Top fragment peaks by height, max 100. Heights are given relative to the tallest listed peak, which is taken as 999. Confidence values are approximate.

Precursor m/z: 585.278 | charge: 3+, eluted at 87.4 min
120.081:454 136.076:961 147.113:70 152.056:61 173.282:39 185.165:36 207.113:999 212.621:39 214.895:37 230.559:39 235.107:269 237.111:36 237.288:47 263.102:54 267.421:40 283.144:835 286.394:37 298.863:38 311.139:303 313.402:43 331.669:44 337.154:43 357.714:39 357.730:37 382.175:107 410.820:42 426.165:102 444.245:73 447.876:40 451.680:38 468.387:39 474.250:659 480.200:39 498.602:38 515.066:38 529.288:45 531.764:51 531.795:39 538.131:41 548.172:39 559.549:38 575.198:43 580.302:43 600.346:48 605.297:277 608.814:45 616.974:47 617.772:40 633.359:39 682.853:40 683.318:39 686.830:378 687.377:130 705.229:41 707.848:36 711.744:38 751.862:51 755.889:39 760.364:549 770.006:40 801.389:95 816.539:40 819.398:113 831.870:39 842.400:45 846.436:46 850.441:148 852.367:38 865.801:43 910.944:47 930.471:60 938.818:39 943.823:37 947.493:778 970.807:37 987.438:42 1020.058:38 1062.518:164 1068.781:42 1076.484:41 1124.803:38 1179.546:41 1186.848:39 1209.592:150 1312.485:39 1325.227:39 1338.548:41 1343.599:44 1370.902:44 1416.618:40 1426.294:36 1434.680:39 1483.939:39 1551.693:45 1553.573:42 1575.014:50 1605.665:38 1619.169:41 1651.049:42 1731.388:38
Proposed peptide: AYFYFDPYSRPAEK, 99%
PTMs: none
Explained intensity: 70%
Bond coverage: 10 of 13
Protein match: oligopeptidase A (CHLRE_13g572900v5, A0A2K3CZT0)
Organism: Chlamydomonas reinhardtii
Order taken from the database: A1-Y2, P11-E13
Interpreted peaks:
mz,ion
120.081,immonium F
136.076,immonium Y
147.113,y1
207.113,a2
235.107,b2
263.102,FD internal
283.144,YF-CO internal
311.139,YF internal
382.175,b3
426.165,YFD internal
444.245,y4
474.250,y8²⁺
531.764,y9²⁺
600.346,y5
605.297,y10²⁺
686.830,y11²⁺
687.377,y6
760.364,y12²⁺
850.441,y7
930.471,y8-NH3
947.493,y8
1062.518,y9
1209.592,y10

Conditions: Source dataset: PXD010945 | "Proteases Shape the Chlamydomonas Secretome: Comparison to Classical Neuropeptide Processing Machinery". Sample organism: Chlamydomonas reinhardtii. Sample conditions: material: soluble secretome of mating gametes; extract: SDS-PAGE gel slice, tryptic digest. Protease for the digest: trypsin. Analysis was carried out on Orbitrap Fusion.